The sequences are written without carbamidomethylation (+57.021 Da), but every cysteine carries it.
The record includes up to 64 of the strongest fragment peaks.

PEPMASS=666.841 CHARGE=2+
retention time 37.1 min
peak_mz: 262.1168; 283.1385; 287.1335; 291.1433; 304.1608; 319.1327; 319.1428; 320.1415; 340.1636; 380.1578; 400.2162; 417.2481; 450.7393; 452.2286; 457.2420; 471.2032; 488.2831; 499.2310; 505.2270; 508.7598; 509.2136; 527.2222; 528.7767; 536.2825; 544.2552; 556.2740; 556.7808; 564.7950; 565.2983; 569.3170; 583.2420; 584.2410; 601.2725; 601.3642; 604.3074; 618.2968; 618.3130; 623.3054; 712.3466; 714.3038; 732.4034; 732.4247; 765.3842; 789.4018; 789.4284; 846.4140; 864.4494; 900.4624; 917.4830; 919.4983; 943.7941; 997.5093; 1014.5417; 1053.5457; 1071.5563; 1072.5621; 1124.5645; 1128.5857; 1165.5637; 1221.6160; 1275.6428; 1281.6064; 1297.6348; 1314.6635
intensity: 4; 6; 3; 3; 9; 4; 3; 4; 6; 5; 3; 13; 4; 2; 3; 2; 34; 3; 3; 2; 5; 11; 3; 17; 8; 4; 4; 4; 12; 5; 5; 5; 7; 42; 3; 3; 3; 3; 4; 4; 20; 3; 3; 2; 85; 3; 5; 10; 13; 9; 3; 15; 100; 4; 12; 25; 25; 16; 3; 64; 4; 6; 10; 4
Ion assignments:
  304.16 y2+ +ER
  417.25 y3+ +I
  488.28 y4+ +A
  601.36 y5+ +L
  732.40 y6+ +M
  789.43 y7+ +G
  917.48 y8+ +Q
  1014.54 y9+ +P
  1071.56 y10+ +G
  536.28 y10++
  1128.59 y11+ +G
  564.80 y11++
  1275.64 y12+ +F
  262.12 b3+ +GFG
  319.14 b4+ +G
  544.26 b6+ +PQ
  601.27 b7+ +G
  287.13 y2-NH3+
  400.22 y3-NH3+
  900.46 y8-NH3+
  450.74 y8-NH3++
  997.51 y9-NH3+
  1053.55 y10-H2O+
  556.27 y11-NH3++
  527.22 b6-NH3+
  584.24 b7-NH3+
  714.30 b8-H2O+
  291.14 a4+
  283.14 internal GPQ
  340.16 internal GGPQ
  556.78 y11-NH3++ M+1
Top candidate: GFGGPQGMLAIER
Chance of being right: 50%
Other possibilities: GFGGPQGMIAIER, probability 50%
Mass alone cannot separate the I and L versions.
Precursor neutral mass: 1331.667 Da

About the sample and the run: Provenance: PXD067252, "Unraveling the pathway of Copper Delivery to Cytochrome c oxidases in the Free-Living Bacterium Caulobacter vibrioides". Source species: Caulobacter vibrioides NA1000. Sample details: strain: NA1000; material: whole cells. Cleaved with trypsin. Measured on timsTOF Pro.